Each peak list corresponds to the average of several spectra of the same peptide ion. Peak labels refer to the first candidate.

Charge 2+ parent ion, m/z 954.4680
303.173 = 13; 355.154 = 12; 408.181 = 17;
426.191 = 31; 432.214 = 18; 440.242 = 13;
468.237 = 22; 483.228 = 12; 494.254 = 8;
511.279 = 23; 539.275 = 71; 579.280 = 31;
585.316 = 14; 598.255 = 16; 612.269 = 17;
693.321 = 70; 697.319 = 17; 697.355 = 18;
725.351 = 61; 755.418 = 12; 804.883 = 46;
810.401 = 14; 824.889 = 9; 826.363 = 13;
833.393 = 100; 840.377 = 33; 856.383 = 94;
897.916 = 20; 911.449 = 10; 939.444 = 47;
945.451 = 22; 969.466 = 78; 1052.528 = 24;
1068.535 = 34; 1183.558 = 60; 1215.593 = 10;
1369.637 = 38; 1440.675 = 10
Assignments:
303.173,y2+ +QR
432.214,y3+ +E
579.280,y4+ +F
693.321,y5+ +N
856.383,y6+ +Y
969.466,y7+ +L
1068.535,y8+ +V
1183.558,y9+ +D
1369.637,y10+ +W
1440.675,y11+ +A
804.883,y13++ +PA
833.393,y14++ +G
897.916,y15++ +E
468.237,b5+
539.275,b6+ +A
725.351,b7+ +W
840.377,b8+ +D
939.444,b9+ +V
1052.528,b10+ +L
1215.593,b11+ +Y
440.242,a5+
511.279,a6+
697.355,a7+
911.449,a9+
945.451,prec-H2O++
355.154,internal-EGPA
Candidate: IEGPAAWDVLYNFEQR
Match probability: 99%

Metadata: Sample origin: Zea mays. Which fragmentation method? CID.